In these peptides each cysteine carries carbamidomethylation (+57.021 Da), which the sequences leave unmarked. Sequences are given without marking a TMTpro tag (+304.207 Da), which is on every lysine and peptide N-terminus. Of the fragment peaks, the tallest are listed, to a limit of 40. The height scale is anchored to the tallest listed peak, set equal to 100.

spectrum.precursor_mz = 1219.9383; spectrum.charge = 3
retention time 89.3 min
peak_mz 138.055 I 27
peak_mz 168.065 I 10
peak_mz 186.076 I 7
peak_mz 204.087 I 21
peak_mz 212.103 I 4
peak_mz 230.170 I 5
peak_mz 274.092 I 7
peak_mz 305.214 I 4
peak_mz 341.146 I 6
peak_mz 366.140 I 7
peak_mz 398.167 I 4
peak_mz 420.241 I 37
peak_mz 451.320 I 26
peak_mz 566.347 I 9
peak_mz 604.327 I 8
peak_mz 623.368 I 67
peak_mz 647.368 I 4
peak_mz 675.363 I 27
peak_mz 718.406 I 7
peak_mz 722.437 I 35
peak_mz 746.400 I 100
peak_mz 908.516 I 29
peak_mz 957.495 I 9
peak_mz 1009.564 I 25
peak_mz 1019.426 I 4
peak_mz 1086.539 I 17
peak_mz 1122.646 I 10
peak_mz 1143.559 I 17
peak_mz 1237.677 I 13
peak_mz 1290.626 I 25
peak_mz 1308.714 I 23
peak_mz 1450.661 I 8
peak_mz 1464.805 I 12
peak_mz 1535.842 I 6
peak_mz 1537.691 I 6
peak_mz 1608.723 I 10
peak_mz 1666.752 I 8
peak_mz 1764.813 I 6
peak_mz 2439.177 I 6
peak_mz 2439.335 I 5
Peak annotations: 451.320 = y1, 566.347 = y2, 623.368 = y3, 722.437 = y4, 908.516 = y5, 1009.564 = y6, 1122.646 = y7, 1237.677 = y8, 1308.714 = y9, 1464.805 = y11, 1535.842 = y12, 420.241 = b1, 604.327 = b3, 675.363 = b4, 746.400 = b5, 957.495 = b7, 1086.539 = b8, 1143.559 = b9, 1290.626 = b10, 1450.661 = b11, 1537.691 = b12, 1608.723 = b13, 1764.813 = b15, 647.368 = a4, 718.406 = a5, 212.103 = int. PN, 341.146 = int. PNE, 398.167 = int. PNEG, 305.214 = intact tag
Match: DPSAAPNEGFCSAGVQTEAGVADLTWVGDK
Estimated probability: 0.99
Modifications: only the fixed ones | Matched intensity: 84% | Protein's organism: Rattus norvegicus | Measured neutral mass: 3656.793 Da | Stretches of unproven order: P2-S3, P6-N7, G14-V15, Q16-E18, G20-V21

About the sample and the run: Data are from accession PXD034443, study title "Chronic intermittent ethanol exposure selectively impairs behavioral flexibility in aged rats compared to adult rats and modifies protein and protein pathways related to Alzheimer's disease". Organism of origin: Rattus norvegicus. The sample: material: hippocampus; time: young adult (8 weeks old at start); tmt mix: ethanol gavage and water gavage rats; fraction: 17. Digestion was done with trypsin. The instrument was Q Exactive HF.